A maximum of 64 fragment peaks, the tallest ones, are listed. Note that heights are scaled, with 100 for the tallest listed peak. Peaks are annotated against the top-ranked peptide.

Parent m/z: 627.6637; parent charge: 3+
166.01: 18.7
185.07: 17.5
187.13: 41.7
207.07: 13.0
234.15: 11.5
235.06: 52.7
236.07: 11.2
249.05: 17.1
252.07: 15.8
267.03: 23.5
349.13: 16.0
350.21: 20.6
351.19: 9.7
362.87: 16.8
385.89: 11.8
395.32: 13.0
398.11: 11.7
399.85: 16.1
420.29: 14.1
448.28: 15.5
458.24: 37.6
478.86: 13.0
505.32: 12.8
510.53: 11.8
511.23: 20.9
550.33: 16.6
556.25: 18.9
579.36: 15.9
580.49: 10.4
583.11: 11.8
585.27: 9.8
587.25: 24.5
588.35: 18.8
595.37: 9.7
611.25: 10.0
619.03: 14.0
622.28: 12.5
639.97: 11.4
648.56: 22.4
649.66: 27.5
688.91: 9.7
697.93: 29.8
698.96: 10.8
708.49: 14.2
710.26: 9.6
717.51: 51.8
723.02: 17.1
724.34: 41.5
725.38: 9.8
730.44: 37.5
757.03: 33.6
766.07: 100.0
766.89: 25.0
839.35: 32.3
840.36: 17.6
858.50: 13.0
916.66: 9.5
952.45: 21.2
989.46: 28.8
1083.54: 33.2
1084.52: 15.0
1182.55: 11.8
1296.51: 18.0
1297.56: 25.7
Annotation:
458.24  y3 +HR[Label:13C(6)15N(4)]K[Label:13C(6)15N(2)]
587.25  y4 +E
724.34  y5 +H
362.87  y5++
839.35  y6 +D
952.45  y7 +I
1083.54  y8 +M
1182.55  y9 +V
1296.51  y10 +N
717.51  y11++ +H
478.86  y11+++
766.07  y12++ +P
448.28  b4
585.27  b5 +H
350.21  b6++ +N
399.85  b7++ +V
267.03  b7+++
579.36  b10++ +MID
708.49  y11-H2O++
757.03  y12-H2O++
187.13  a2
420.29  y6++ or a4
725.38  y5 M+1
840.36  y6 M+1
1084.52  y8 M+1
Sequence: DVK[Label:13C(6)15N(2)]PHNVMIDHEHR[Label:13C(6)15N(4)]K[Label:13C(6)15N(2)]
Match probability: 0.95
Modifications: a heavy SILAC label on K3, a heavy SILAC label on R14 and a heavy SILAC label on K15
Monoisotopic mass: 1879.9686 Da
Precursor error: +0.4 ppm
Share of listed intensity explained: 49%
Bonds covered: 10 of 14

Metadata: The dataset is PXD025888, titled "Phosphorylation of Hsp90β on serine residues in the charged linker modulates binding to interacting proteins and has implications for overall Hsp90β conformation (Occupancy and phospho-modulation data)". organism=Homo sapiens. Instrument of acquisition: Orbitrap Fusion. The fragment scans are low resolution (about ±0.5 m/z).